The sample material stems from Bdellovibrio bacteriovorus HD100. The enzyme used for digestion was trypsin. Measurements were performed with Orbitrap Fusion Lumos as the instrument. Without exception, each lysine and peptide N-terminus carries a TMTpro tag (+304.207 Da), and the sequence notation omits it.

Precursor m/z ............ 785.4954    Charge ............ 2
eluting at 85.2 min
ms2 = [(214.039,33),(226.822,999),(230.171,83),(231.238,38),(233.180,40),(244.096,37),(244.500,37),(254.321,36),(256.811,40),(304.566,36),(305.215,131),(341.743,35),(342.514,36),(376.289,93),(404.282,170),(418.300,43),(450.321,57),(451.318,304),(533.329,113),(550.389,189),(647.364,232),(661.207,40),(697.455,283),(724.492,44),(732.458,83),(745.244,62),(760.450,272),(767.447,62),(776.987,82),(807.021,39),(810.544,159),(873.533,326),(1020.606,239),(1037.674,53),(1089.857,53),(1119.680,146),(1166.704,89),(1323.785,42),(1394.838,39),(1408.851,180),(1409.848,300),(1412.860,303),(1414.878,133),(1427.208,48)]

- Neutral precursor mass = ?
  1568.976 Da = 2 × (m/z − 1.00728).

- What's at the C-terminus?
  Lysine, symbol K.

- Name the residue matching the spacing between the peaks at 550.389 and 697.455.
  The difference is 147.066, which corresponds to phenylalanine (F), residue mass 147.068.

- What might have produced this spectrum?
  VENLLFVK [0.99]

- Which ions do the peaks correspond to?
  whole tag 305.22, a_1 376.29, b_1 404.28, y_1 451.32, b_2 533.33, y_2 550.39, b_3 647.36, y_3 697.46, a_4 732.46, b_4 760.45, prec-NH3²⁺ 776.99, y_4 810.54, b_5 873.53, b_6 1020.61, y_6 1037.67, b_7 1119.68, y_7 1166.70

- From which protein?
  DNA polymerase III subunit gamma/tau (dnaX, Q6MH32), residues 510 to 517.

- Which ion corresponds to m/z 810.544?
  The peak at m/z 810.544 is y_4: the last 4 residues (LFVK), charge 1+.

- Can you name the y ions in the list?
  y1, y2, y3, y4, y6 and y7.

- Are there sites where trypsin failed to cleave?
  Zero.